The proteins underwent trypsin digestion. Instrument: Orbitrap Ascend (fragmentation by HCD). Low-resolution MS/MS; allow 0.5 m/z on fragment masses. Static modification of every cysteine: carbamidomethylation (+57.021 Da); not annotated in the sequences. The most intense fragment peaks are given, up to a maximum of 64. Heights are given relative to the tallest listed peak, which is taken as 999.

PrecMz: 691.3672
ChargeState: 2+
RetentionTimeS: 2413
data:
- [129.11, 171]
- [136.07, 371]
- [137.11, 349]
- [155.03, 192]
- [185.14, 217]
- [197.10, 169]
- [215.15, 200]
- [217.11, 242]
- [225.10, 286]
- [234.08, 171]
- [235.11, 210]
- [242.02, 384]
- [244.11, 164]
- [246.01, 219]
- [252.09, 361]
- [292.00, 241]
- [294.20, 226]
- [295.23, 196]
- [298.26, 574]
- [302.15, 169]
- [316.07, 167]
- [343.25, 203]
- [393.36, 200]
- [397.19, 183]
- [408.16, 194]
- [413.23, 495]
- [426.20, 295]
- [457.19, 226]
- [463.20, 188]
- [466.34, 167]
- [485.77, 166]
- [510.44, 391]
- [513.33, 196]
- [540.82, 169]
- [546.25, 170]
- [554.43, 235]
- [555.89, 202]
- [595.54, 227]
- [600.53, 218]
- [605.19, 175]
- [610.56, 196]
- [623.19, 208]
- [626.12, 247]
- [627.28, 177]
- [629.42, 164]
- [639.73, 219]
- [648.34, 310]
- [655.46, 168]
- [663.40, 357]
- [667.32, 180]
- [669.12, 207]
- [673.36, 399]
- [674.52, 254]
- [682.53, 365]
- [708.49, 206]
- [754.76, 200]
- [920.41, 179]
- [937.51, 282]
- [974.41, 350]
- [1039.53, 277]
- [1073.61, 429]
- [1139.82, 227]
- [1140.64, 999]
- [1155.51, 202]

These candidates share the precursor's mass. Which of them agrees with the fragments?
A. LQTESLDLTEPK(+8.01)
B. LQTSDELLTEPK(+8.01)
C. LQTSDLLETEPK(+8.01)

B. Matched ions (b and y): 7 for A, 9 for B and 6 for C.

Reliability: 99%
Annotation:
155.03,y1
225.10,b2-NH3
235.11,y2-NH3
242.02,b2
252.09,y2
343.25,b3
413.23,b4-NH3
595.54,y5
682.53,prec-H2O++
708.49,y6
1039.53,y9
1140.64,y10